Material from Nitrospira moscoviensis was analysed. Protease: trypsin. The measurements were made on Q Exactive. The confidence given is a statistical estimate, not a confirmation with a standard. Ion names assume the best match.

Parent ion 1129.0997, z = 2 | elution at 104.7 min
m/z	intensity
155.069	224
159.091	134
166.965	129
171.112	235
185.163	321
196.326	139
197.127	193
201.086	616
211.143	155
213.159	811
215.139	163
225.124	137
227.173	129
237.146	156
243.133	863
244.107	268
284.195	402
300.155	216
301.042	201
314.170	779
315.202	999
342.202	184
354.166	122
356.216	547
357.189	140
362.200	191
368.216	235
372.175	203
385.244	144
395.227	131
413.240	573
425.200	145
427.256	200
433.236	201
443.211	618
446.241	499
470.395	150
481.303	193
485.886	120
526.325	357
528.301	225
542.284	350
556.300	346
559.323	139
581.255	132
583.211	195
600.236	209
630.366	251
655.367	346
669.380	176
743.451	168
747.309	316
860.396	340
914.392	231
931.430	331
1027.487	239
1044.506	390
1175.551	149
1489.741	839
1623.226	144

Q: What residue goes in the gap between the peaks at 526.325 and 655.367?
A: Observed difference: 129.042. Matching residue: glutamate (E). Residue mass: 129.043.

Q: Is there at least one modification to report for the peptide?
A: Nope.

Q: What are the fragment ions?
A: 315.20: y3 +PAK | 446.24: y4 +M | 559.32: y5 +L | 630.37: y6 +A | 743.45: y7 +L | 1489.74: y13 | 213.16: b2 +LV | 284.20: b3 +A | 413.24: b4 +E | 526.33: b5 +L | 655.37: b6 +E | 395.23: b4-H2O | 185.16: a2 | 385.24: a4 | 300.16: int(VAE) | 314.17: int(AEL) | 354.17: int(ELE-H2O) | 356.22: int(LEL) | 372.18: int(ELE) | 443.21: int(AELE) | 600.24: int(PSDWN) | 747.31: int(PSDWNF) | 159.09: imm W

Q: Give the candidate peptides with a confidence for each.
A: LVAELELPSDWNFLALMPAK
Estimated confidence: 0.99